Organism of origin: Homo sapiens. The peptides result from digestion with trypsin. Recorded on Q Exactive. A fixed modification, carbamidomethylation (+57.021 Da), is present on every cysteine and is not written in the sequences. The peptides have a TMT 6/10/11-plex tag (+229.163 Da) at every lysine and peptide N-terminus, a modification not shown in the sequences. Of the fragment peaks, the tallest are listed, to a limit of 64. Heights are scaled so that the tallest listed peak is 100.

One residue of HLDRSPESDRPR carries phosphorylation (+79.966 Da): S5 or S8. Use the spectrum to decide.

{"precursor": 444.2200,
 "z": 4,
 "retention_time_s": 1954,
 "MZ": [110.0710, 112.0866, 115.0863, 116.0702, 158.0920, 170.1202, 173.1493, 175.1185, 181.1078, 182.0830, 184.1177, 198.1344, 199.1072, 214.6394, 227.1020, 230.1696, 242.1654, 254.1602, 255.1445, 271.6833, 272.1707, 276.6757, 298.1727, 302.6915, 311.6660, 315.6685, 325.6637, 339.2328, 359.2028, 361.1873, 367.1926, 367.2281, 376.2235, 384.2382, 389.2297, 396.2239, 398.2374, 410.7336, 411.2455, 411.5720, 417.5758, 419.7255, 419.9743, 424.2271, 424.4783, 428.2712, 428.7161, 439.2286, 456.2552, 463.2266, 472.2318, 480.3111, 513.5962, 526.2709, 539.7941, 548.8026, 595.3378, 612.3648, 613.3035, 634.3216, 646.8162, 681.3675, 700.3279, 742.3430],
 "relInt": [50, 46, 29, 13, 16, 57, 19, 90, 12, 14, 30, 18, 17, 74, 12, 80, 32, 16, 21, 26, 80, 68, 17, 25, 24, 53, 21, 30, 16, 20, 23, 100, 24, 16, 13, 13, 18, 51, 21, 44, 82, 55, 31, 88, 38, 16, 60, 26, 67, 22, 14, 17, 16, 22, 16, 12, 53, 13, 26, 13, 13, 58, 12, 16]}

It is S5, and not S8, that fits y5²⁺ at 315.6685 and y7²⁺ at 428.7161. The site of modification is S5; the peptide is HLDRS[Phospho]PESDRPR.

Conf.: high
Peak identities:
b1 367.2281
y1 175.1185
y2 272.1707
tag ion 230.1696
y3²⁺ 214.6394
y7²⁺ 428.7161
parent-H3PO4⁴⁺ 419.7255
b3 595.3378
y5²⁺ 315.6685
b5-H3PO4²⁺ 410.7336
immonium H 110.0710
immonium R-NH3 112.0866
parent-H3PO4⁴⁺ iso1 419.9743
b1²⁺ 184.1177
a1 339.2328
y5-NH3 613.3035
b4²⁺ 376.2235
y8-H3PO4²⁺ 463.2266
y4-NH3 526.2709
y2-NH3 255.1445
y3-NH3 411.2455
b2 480.3111
b3²⁺ 298.1727
internal-PE-CO 199.1072
y2-H2O 254.1602
y6-NH3 742.3430
y1-NH3 158.0920
y3 428.2712
internal-PE 227.1020